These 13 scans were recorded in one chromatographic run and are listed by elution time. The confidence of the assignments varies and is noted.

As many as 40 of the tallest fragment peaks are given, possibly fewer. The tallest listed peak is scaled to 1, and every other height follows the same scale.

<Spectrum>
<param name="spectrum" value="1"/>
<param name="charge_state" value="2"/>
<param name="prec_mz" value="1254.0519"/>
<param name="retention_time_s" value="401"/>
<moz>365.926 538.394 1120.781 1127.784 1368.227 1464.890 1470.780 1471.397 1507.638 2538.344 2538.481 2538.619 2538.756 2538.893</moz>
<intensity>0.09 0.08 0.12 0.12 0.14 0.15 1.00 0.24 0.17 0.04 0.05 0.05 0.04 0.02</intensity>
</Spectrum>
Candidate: unidentified

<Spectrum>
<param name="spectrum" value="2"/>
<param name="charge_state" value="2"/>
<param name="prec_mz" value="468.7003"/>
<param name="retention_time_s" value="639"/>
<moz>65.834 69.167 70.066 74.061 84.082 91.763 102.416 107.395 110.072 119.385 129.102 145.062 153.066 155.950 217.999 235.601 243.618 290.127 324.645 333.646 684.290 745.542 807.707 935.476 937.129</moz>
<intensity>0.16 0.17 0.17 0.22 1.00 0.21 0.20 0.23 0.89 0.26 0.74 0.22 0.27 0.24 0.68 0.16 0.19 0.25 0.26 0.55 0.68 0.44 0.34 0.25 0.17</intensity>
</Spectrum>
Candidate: no peptide assigned

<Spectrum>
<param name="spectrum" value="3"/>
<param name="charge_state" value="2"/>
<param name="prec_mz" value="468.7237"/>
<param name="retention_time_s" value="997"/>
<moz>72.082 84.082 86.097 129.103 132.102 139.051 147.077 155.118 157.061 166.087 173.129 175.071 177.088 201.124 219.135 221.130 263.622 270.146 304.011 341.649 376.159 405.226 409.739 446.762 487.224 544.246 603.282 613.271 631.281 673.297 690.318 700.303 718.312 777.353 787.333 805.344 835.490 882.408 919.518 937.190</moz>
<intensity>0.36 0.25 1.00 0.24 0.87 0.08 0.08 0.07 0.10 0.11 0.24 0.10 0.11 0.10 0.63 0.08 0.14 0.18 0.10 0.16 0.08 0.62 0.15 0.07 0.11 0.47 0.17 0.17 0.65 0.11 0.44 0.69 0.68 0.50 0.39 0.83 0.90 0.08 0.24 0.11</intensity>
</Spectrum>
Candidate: RENSGSSSI
Confidence: 95%
Peak annotations:
86.10  imm. L/I
132.10  y1
147.08  internal-SS-CO
157.06  internal-SS-H2O
175.07  internal-SS
201.12  y2-H2O
219.14  y2
263.62  b5-H2O 2+
487.22  b4
544.25  b5
603.28  a6
613.27  b6-H2O
631.28  b6
690.32  a7
700.30  b7-H2O
718.31  b7
777.35  a8
787.33  b8-H2O
805.34  b8

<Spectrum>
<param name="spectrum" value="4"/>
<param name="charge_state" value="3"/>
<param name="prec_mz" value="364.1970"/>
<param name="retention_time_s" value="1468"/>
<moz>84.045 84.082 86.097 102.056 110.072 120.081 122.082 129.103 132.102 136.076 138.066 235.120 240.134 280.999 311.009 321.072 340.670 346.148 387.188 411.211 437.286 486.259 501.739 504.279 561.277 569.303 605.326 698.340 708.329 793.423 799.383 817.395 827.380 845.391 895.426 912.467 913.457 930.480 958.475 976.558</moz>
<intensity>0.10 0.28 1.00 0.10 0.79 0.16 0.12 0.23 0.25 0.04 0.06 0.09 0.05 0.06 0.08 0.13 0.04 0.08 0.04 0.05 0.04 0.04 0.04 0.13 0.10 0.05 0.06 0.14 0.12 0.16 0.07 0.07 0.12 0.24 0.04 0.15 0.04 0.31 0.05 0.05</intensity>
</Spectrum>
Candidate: no reliable match

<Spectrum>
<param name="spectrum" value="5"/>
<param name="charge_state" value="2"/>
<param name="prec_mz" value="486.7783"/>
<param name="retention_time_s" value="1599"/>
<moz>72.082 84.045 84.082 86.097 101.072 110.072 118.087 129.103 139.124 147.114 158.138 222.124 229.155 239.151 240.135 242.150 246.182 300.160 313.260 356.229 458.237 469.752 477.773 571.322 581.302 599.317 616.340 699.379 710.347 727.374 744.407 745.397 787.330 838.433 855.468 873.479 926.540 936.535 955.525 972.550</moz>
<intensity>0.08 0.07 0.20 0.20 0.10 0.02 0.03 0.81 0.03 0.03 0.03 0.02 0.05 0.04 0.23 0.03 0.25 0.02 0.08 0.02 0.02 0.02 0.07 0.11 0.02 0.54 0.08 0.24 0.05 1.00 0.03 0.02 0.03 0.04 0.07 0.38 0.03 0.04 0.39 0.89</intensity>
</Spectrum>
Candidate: REAELQKV
Confidence: 65%
Could also be: something unlisted, 35%
Peak annotations:
72.08  imm. V
84.05  imm. E-H2O
84.08  imm. K-NH3
86.10  imm. L/I
101.07  imm. Q
118.09  y1
229.16  y2-NH3
246.18  y2
300.16  b5 2+
356.23  y3-H2O
477.77  parent-H2O 2+
571.32  a5
581.30  b5-H2O
599.32  b5
699.38  a6
710.35  b6-NH3
727.37  b6
838.43  b7-NH3
855.47  b7
972.55  parent

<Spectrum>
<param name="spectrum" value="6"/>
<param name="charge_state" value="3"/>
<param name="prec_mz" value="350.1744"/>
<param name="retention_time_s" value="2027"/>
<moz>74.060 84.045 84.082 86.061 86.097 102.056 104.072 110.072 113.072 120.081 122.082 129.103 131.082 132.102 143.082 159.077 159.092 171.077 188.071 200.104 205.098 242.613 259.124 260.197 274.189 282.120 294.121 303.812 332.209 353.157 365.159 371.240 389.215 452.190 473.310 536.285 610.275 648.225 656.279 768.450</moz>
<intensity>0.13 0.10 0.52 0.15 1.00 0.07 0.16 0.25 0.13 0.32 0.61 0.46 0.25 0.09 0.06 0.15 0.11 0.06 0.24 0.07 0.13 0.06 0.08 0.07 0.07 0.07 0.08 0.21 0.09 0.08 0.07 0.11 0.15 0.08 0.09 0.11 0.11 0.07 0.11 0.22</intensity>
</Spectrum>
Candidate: none found

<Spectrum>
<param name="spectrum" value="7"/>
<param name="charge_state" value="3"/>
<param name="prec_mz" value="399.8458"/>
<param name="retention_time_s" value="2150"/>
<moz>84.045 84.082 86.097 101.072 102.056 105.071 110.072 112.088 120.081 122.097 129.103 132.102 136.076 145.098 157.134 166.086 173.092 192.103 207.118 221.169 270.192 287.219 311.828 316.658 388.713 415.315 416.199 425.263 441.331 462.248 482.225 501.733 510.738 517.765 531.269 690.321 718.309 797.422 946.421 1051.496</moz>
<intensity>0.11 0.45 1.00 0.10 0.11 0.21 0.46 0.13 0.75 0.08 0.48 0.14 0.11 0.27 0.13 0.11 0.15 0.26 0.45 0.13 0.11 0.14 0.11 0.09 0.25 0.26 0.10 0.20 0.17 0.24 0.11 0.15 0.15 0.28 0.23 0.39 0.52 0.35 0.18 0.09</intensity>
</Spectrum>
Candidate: unidentified

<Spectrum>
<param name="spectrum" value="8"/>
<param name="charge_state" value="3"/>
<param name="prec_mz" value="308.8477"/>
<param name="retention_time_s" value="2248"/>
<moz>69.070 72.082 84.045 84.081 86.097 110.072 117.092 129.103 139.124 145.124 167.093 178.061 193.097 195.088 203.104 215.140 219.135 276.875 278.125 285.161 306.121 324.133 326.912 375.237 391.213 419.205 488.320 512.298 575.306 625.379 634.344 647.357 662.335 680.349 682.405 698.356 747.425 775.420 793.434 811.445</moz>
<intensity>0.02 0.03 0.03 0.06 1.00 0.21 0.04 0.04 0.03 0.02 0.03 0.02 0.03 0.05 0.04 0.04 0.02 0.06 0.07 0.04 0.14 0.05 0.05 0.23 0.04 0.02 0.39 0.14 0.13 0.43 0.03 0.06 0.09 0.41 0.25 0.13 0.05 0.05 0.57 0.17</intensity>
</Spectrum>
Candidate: EGHLRSIL
Confidence: 85%
Could also be: something unlisted, 15%
Peak annotations:
84.05  imm. E-H2O
86.10  imm. L/I
110.07  imm. H
167.09  internal-GH-CO
195.09  internal-GH
306.12  b3-H2O
324.13  b3
419.21  b4-H2O
488.32  y4
575.31  b5-H2O
662.34  b6-H2O
680.35  b6
775.42  b7-H2O
793.43  b7

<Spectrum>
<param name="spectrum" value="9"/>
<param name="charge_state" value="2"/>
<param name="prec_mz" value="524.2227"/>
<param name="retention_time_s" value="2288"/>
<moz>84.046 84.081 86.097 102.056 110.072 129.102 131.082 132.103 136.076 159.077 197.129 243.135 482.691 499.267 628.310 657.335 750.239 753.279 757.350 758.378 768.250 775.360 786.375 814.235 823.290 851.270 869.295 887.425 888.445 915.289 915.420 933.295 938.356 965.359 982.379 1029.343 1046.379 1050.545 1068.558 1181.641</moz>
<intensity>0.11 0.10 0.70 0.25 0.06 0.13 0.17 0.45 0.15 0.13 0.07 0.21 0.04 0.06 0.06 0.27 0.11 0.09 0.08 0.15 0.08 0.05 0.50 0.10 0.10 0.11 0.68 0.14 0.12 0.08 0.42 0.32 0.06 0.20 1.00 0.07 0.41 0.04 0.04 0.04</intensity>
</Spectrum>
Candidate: AEHGDQDYI
Confidence: 35%
Could also be: something unlisted, 65%
Peak annotations:
84.05  imm. E-H2O
86.10  imm. L/I
102.06  imm. E
110.07  imm. H
132.10  y1
136.08  imm. Y
753.28  b7

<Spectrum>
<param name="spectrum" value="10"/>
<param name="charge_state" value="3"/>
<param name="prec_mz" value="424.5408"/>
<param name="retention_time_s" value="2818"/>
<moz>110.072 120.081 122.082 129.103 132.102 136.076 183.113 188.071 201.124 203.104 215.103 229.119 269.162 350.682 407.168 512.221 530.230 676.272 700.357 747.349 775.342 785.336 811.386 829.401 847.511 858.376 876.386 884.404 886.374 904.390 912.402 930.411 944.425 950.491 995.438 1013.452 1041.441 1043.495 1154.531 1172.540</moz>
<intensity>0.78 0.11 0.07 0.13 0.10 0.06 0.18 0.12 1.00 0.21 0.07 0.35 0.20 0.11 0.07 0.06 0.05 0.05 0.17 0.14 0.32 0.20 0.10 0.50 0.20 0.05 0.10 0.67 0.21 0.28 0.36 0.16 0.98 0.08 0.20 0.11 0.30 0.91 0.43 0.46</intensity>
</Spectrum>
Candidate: VEVDESRGMHI
Confidence: 98%
Peak annotations:
110.07  imm. H
132.10  y1
201.12  a2
215.10  internal-VD
229.12  b2
269.16  y2
350.68  y6 2+
700.36  y6
811.39  y7-H2O
829.40  y7
944.43  y8
1043.50  y9
1154.53  y10-H2O
1172.54  y10

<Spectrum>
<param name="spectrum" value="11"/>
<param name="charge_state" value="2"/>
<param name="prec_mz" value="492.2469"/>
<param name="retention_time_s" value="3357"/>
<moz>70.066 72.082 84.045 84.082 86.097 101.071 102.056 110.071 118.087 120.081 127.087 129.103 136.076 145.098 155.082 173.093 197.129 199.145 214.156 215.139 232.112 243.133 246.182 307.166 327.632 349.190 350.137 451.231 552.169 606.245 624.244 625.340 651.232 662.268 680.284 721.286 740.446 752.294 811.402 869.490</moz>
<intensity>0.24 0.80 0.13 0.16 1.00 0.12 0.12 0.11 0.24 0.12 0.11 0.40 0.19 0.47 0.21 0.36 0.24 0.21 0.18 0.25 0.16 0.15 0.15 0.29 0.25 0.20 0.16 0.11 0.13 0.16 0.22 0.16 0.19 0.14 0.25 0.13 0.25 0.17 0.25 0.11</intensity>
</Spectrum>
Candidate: ATADYICKV
Confidence: 90%
Peak annotations:
72.08  imm. V
84.08  imm. K-NH3
86.10  imm. L/I
118.09  y1
136.08  imm. Y
145.10  a2
155.08  b2-H2O
173.09  b2
232.11  internal-CK
246.18  y2
349.19  y3
350.14  internal-ADY
625.34  y5
811.40  y7

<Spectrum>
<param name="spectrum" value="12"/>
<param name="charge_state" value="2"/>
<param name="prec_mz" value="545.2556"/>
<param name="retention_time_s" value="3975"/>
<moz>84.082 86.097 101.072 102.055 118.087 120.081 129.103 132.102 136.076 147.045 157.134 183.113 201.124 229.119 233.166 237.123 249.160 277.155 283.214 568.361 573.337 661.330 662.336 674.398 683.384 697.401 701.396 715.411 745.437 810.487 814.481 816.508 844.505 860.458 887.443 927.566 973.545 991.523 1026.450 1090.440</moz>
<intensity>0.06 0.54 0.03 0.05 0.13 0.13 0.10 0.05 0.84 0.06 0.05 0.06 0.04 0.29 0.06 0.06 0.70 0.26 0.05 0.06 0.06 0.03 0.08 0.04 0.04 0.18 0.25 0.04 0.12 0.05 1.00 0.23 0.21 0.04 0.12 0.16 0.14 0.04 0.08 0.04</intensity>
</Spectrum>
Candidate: not identified

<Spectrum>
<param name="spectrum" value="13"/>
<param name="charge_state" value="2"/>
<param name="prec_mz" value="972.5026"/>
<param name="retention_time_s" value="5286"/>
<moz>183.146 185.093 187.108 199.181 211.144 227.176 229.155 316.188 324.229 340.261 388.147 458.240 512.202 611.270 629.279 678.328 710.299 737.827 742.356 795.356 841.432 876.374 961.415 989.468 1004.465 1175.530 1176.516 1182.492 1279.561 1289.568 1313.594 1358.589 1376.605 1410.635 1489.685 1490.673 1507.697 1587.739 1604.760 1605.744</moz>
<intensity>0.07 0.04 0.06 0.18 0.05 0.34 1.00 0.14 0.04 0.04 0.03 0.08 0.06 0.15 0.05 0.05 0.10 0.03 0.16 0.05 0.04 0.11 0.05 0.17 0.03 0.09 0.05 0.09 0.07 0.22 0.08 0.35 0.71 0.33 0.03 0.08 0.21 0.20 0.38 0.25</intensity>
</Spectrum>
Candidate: not identified

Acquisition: Source species: Homo sapiens. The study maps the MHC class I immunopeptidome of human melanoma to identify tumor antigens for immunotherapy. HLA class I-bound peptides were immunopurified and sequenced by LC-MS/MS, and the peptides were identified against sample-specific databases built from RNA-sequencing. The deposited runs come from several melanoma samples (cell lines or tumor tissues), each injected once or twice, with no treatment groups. Experimental condition: extract: MHC class I immunoprecipitated peptides. These peptides were analyzed without prior protease digestion. The experiment used orbitrap as its mass spectrometer.